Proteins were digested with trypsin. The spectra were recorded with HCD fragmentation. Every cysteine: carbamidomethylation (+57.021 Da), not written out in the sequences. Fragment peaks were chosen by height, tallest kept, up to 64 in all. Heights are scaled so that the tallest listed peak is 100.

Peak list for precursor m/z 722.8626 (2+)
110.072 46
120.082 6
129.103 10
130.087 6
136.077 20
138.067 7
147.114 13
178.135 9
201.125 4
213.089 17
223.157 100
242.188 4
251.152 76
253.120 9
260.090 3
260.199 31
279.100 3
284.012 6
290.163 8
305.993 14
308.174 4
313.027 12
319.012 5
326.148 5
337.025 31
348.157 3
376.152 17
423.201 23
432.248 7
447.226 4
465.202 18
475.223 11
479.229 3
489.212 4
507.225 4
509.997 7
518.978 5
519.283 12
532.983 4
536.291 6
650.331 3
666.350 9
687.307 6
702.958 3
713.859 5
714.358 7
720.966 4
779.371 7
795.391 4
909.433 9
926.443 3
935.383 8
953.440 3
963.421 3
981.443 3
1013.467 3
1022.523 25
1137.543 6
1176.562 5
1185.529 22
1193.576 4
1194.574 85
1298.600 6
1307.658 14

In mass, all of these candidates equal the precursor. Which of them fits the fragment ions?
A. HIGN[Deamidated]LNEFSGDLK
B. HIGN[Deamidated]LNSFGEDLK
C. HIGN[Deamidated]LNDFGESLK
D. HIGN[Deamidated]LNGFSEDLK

A fits best. Matches (b and y ions) = 21 for A, 15 for B, 15 for C and 15 for D.

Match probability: 99%
Annotation:
  147.114 y1
  260.199 y2
  432.248 y4
  519.283 y5
  666.350 y6
  795.391 y7
  909.433 y8
  1022.523 y9
  1137.543 y10
  1194.574 y11
  1307.658 y12
  251.152 b2
  308.174 b3
  423.201 b4
  536.291 b5
  650.331 b6
  779.371 b7
  926.443 b8
  1013.467 b9
  1185.529 b11
  1298.600 b12
  129.103 y1-H2O
  130.087 y1-NH3
  242.188 y2-H2O
  1176.562 y11-H2O
  290.163 b3-H2O
  223.157 a2
  713.859 p-H2O++
  260.090 internal SGD
  110.072 imm. H
  120.082 imm. F
  714.358 p-H2O++ M+1